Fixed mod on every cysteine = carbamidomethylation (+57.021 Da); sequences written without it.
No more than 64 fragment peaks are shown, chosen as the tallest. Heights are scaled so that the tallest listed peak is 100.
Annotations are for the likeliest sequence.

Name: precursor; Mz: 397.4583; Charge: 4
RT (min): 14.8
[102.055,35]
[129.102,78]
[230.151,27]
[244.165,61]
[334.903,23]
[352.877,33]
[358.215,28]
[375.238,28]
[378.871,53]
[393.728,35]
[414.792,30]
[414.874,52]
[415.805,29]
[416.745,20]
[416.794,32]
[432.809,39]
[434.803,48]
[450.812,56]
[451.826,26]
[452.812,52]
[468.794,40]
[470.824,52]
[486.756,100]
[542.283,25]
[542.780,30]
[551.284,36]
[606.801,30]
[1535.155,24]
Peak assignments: 102.055 -> immonium E, 129.102 -> y1-H2O, 230.151 -> b2, 244.165 -> y2, 358.215 -> b3, 393.728 -> y6(2+), 486.756 -> y8(2+), 542.283 -> y9-H2O(2+), 542.780 -> y9-H2O(2+) M+1, 551.284 -> y9(2+), 606.801 -> y10-NH3(2+)
Interpretation: KTQQEGEEREKPK
Assignment confidence: 99%
Modified residues: none | Chemical formula: C65H111N21O25 | Share of listed intensity explained: 43% | Bonds covered: 6 of 12 | Source protein: Nucleolar protein 14 (NOP14, P78316) | Protein positions: 175-187 | Observed mass: 1585.804 Da

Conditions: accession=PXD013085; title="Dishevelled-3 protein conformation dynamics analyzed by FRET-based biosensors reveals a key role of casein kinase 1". Species sampled: Homo sapiens. Experimental condition: strain: HEK293; material: immunoprecipitated FLAG-DVL3 gel band from cells; genotype: FLAG-DVL3 overexpression; extract: TiO2 phosphopeptide enrichment; method: nanoLC-MS/MS DDA HCD, 65 min gradient. The proteins underwent trypsin digestion. Fragmented using HCD.